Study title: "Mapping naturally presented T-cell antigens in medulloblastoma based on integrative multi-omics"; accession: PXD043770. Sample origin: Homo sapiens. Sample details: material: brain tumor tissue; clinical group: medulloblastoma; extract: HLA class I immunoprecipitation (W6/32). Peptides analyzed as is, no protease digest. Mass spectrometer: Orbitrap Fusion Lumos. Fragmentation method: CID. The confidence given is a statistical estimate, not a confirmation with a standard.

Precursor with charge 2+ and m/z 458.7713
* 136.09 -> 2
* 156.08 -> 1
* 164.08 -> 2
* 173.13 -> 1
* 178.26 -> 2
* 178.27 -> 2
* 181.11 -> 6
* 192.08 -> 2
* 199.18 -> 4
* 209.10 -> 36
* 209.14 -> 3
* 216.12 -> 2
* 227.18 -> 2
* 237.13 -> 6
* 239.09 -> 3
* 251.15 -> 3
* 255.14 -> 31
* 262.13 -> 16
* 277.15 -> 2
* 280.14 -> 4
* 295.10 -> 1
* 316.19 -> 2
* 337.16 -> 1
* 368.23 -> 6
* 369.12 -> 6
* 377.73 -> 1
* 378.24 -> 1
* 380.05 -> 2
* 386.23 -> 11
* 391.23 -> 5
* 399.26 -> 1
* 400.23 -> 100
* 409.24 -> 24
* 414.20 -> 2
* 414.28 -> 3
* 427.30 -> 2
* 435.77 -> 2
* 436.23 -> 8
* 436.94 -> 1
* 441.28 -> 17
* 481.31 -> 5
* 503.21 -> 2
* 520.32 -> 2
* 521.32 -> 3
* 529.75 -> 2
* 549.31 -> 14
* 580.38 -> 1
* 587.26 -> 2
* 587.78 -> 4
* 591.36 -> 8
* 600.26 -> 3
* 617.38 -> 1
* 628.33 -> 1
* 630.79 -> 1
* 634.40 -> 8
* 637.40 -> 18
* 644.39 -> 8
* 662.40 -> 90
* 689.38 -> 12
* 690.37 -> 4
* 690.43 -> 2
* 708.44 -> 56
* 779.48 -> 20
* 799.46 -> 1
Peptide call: HAAGVLLHV
Posterior probability: 99%
Alternatives: none in contention
Calculated monoisotopic mass: 915.5290 Da
Protein: Probable palmitoyltransferase ZDHHC24 (ZDHHC24, Q6UX98)
Position in protein: 145-153
Observed mass: 915.528 Da
Assignments: 181.11 [a2]; 199.18 [int(LL-CO)]; 209.10 [b2]; 227.18 [int(LL)]; 237.13 [y2-H2O]; 251.15 [int(LH)]; 255.14 [y2]; 262.13 [b3-H2O]; 280.14 [b3]; 337.16 [b4]; 368.23 [y3]; 391.23 [b8-H2O^2]; 400.23 [b8^2]; 436.23 [b5]; 481.31 [y4]; 521.32 [a6]; 549.31 [b6]; 580.38 [y5]; 634.40 [a7]; 637.40 [y6]; 644.39 [b7-H2O]; 662.40 [b7]; 708.44 [y7]; 779.48 [y8]; 799.46 [b8]